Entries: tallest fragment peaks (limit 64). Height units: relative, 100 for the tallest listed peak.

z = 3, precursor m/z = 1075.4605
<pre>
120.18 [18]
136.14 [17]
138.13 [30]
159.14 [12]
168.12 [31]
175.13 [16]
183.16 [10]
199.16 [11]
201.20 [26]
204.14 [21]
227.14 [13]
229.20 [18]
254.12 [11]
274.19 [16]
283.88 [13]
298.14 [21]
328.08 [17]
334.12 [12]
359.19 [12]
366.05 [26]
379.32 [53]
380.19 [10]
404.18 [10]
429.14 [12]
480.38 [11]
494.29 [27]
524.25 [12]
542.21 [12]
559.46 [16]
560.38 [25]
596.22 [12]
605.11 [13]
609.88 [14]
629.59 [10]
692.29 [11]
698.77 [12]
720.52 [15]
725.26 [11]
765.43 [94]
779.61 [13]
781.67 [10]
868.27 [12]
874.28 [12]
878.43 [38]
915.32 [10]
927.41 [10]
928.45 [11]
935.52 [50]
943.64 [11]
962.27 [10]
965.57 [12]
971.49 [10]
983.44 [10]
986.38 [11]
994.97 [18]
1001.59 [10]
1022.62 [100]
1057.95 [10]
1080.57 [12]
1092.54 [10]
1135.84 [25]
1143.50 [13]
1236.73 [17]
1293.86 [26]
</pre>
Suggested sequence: EVVTS(ph)EDGSDC(cam)PEAM(ox)DLGTLSGIGTLDGFR
P(correct): 80%
Also possible: EVVT(ph)SEDGSDC(cam)PEAM(ox)DLGTLSGIGTLDGFR, probability 10%; EVVTSEDGS(ph)DC(cam)PEAM(ox)DLGTLSGIGTLDGFR, probability 10%
Localization is not certain.
Source protein: Fibrinogen alpha chain (FGA, P02671); Residues: 481-510; Species: Homo sapiens; Observed mass: 3223.360 Da
Fragment assignments for the first candidate: 175.13 is y(1) +R; 379.32 is y(3) +GF; 494.29 is y(4) +D; 765.43 is y(7) +GTL; 878.43 is y(8) +I; 935.52 is y(9) +G; 1022.62 is y(10) +S; 1236.73 is y(12) +TL; 1293.86 is y(13) +G; 983.44 is y(19)^2; 229.20 is b(2) +EV; 596.22 is b(5) +VTS(ph); 725.26 is b(6) +E; 994.97 is b(18)^2; 201.20 is a(2); 120.18 is F immonium; 380.19 is y(3) M+1

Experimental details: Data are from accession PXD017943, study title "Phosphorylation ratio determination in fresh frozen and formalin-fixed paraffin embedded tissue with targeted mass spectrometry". Organism(s): Homo sapiens. Recorded for this sample: material: formalin-fixed paraffin-embedded brain tissue; clinical group: glioblastoma multiforme. MS instrument: Orbitrap Fusion Lumos. MS2 resolution: low (0.5 m/z tolerance).